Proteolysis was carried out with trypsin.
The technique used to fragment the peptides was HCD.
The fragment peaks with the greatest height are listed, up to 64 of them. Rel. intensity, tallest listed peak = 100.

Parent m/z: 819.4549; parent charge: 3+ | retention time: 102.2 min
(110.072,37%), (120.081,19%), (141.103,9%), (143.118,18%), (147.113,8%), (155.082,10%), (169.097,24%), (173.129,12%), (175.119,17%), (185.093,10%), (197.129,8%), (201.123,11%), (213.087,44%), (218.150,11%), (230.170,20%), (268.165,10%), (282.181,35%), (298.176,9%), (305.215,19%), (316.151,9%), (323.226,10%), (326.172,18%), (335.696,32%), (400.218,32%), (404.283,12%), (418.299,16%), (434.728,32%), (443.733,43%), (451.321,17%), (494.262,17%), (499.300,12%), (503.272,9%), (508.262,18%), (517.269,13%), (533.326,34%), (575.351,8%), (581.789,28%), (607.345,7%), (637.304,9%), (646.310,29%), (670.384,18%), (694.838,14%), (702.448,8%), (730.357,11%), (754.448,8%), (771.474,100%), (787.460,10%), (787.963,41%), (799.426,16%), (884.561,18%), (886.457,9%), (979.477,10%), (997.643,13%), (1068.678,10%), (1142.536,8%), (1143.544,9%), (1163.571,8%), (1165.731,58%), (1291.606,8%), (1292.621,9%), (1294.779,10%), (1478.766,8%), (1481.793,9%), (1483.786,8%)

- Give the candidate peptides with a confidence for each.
  1. [+304.2071]-VEHESFEEPALIPVTLSVR [secure, 99%]

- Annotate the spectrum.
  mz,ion
110.072,H immonium
120.081,F immonium
141.103,int. PA-CO
169.097,int. PA
173.129,int. VT-CO
175.119,y1
197.129,int. PV
201.123,int. VT
282.181,int. PAL
298.176,int. PVT
305.215,whole tag
335.696,b3²⁺
400.218,b4²⁺
404.283,b1
434.728,b5-H2O²⁺
443.733,b5²⁺
508.262,b6-H2O²⁺
517.269,b6²⁺
533.326,b2
575.351,y5
581.789,b7²⁺
637.304,b8-H2O²⁺
646.310,b8²⁺
670.384,b3
694.838,b9²⁺
730.357,b10²⁺
754.448,y7-NH3
771.474,y7
799.426,b4
884.561,y8
886.457,b5
997.643,y9
1068.678,y10
1165.731,y11
1291.606,b8
1294.779,y12

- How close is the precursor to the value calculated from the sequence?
  The error is +5.9 ppm, given a calculated m/z of 819.4501.